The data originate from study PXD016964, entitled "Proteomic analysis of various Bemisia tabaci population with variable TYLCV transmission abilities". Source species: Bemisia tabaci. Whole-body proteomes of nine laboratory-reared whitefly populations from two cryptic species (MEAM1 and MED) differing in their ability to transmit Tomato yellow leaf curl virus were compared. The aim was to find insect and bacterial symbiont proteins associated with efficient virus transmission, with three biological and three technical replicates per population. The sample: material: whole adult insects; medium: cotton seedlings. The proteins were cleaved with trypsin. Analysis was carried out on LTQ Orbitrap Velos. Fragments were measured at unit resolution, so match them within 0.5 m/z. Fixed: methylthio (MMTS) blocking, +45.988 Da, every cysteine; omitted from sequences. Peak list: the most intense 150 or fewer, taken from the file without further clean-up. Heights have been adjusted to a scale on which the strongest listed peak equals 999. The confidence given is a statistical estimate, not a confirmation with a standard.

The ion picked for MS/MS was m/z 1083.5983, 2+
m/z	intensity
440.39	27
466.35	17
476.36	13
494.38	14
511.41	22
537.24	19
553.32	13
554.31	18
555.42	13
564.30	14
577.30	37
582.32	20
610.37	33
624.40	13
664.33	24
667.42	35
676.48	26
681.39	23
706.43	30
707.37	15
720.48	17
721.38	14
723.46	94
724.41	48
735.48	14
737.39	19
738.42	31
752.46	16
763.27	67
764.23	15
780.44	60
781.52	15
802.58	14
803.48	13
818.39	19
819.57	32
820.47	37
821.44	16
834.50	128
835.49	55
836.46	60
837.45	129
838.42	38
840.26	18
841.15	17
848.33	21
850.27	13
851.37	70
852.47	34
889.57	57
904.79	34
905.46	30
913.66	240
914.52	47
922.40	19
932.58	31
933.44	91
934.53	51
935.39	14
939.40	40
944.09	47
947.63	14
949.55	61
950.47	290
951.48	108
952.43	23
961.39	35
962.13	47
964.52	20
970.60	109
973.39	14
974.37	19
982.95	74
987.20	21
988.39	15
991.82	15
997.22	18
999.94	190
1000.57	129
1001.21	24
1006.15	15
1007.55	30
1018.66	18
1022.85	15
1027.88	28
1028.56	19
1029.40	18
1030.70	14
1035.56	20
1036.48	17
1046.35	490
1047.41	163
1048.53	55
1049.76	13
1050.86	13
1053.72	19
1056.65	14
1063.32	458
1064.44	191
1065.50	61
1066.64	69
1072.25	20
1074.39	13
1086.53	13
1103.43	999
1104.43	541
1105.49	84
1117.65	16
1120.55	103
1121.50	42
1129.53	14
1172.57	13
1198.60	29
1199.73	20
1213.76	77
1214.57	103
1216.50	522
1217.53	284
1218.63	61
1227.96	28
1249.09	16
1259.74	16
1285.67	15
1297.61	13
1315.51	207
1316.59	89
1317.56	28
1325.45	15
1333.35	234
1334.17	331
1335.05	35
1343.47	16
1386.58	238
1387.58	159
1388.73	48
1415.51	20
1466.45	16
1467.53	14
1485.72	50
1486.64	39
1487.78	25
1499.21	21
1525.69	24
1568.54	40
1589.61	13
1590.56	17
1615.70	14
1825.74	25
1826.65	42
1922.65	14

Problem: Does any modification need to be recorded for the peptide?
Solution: No modifications to list.

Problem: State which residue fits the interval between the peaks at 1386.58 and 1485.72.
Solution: Spacing 99.14 -> valine (V), residue mass 99.07.

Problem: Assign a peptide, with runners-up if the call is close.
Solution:
  ILNPNEVAVLGPDGTVTDTIK (prob. 90%)

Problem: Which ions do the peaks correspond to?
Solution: 577.30 y5; 664.33 b6-NH3; 763.27 b7-NH3; 764.23 b7-NH3 13C; 834.50 y8 or b8-NH3; 851.37 b8; 852.47 b8 13C; 913.66 y18++; 933.44 b9-NH3; 934.53 b9-NH3 13C; 950.47 b9; 951.48 b9 13C; 970.60 y19++; 1046.35 y10; 1047.41 y10 13C; 1063.32 b10; 1064.44 b10 13C; 1103.43 y11; 1104.43 y11 13C; 1120.55 b11; 1121.50 b11 13C; 1216.50 y12; 1315.51 y13 or b13-NH3; 1386.58 y14; 1387.58 y14 13C; 1485.72 y15; 1486.64 y15 13C; 1825.74 y18

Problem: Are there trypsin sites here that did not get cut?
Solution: It has none.